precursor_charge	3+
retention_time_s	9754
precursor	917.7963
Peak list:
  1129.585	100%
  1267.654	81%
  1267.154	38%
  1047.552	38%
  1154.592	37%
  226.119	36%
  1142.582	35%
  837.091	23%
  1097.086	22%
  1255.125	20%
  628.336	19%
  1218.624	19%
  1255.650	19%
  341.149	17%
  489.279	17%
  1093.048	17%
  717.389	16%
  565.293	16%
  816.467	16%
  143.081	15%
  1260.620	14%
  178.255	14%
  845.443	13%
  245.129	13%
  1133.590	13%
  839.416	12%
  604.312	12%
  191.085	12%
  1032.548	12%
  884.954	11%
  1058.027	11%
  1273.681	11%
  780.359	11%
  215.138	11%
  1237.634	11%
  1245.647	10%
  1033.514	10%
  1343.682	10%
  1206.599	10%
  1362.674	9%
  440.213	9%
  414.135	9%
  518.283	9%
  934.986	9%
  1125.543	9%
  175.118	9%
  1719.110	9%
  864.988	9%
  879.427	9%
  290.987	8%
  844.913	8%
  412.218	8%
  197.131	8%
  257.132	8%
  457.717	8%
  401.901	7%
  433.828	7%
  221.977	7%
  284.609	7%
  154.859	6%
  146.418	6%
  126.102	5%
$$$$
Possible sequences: not identified
Neutral mass: 2750.367 Da

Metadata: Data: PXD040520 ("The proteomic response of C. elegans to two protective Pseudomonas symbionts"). This one is from Caenorhabditis elegans. Digestion of the proteins employed trypsin. Which instrument and fragmentation? Orbitrap Fusion Lumos and HCD.